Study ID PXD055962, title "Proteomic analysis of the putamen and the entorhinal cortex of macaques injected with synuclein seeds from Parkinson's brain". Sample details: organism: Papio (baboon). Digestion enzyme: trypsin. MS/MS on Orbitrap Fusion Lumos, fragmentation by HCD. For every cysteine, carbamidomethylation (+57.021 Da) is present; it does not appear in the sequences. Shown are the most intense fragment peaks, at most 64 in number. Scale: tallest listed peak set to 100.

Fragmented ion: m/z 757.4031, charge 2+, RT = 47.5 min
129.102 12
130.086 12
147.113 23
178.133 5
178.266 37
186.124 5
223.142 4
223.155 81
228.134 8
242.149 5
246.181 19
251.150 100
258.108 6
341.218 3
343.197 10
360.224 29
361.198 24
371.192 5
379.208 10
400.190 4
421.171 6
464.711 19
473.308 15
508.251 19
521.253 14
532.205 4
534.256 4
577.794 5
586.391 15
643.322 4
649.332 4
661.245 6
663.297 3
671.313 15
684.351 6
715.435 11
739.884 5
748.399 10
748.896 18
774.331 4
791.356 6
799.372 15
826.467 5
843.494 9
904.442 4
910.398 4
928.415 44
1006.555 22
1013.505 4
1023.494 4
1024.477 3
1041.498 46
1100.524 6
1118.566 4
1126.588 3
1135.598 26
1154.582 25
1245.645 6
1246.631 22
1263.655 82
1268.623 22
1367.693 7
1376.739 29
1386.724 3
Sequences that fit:
1) HLQEYQELLNVK, probability 99%
Error: -1.3 ppm | Bond coverage: 11 of 11 | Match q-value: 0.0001
Annotated peaks: 129.102: y1-H2O | 130.086: y1-NH3 | 147.113: y1 | 223.155: a2 | 228.134: internal LN | 242.149: internal LQ | 246.181: y2 | 251.150: b2 | 258.108: internal QE | 341.218: internal LLN | 343.197: y3-NH3 | 360.224: y3 | 361.198: b3-H2O | 371.192: internal LQE | 379.208: b3 | 400.190: b6^2+ | 421.171: internal QEY | 464.711: b7^2+ | 473.308: y4 | 508.251: b4 | 521.253: b8^2+ | 534.256: internal LQEY | 577.794: b9^2+ | 586.391: y5 | 643.322: a5 | 671.313: b5 | 684.351: b11^2+ | 715.435: y6 | 748.399: parent-H2O^2+ | 748.896: parent-NH3^2+ | 799.372: b6 | 826.467: y7-NH3 | 843.494: y7 | 910.398: b7-H2O | 928.415: b7 | 1006.555: y8 | 1013.505: a8 | 1023.494: b8-H2O | 1024.477: b8-NH3 | 1041.498: b8 | 1118.566: y9-NH3 | 1126.588: a9 | 1135.598: y9 | 1154.582: b9 | 1245.645: y10-H2O | 1246.631: y10-NH3 | 1263.655: y10 | 1268.623: b10 | 1367.693: b11 | 1376.739: y11